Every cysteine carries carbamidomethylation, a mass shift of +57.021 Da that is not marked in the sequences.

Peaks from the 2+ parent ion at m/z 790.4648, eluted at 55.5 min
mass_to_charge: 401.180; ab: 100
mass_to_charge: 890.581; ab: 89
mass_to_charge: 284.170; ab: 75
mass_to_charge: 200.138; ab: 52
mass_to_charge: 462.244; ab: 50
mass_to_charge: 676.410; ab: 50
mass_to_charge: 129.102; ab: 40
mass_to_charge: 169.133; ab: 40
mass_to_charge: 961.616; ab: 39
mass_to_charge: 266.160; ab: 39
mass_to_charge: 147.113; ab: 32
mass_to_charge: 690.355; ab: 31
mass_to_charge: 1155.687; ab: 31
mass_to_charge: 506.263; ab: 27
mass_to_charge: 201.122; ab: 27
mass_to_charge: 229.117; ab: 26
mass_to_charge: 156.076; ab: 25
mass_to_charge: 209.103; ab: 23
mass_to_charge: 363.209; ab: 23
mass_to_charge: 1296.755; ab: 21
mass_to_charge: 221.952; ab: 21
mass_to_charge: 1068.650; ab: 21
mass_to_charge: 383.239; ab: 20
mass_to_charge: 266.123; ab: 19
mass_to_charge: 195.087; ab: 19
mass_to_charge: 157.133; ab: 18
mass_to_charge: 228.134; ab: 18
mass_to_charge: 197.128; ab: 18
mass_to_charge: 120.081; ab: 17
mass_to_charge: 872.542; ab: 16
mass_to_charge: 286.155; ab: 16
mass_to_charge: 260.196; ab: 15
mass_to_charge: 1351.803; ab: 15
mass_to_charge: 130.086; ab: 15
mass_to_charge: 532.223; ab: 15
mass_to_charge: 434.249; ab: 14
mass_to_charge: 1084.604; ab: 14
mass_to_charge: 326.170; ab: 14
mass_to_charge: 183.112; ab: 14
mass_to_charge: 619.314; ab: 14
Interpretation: VEPVGHAPLLALVHK - very strong, 99%
PTMs: none | Calculated mass: 1578.9246 Da | Error: -6.0 ppm | Share of listed intensity explained: 65% | Cleavages seen: 9 of 14 | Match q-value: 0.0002 | Species: Mus musculus | Precursor neutral mass: 1578.915 Da | Residues the ladder does not order: V1-E2, G5-H6, P8-A11
Fragment matches: 890.581 [y8] | 284.170 [y2] | 462.244 [internal PVGHA] | 676.410 [y13^2] | 129.102 [y1-H2O] | 169.133 [internal PV-CO] | 961.616 [y9] | 266.160 [y2-H2O] | 147.113 [y1] | 690.355 [b7] | 1155.687 [y11] | 201.122 [a2] | 229.117 [b2] | 209.103 [internal HA] | 1296.755 [b13] | 383.239 [y3] | 266.123 [internal GHA] | 195.087 [internal GH] | 197.128 [internal PV] | 1351.803 [y13] | 130.086 [y1-NH3] | 1084.604 [b11] | 326.170 [b3] | 619.314 [b6]

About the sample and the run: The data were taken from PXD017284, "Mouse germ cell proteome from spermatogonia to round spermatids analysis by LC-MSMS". Material from Mus musculus was analysed. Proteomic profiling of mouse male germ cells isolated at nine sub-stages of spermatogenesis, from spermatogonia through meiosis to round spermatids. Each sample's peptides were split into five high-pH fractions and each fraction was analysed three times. Protease for the digest: trypsin. The spectra come from Q Exactive HF, and fragmentation was by HCD.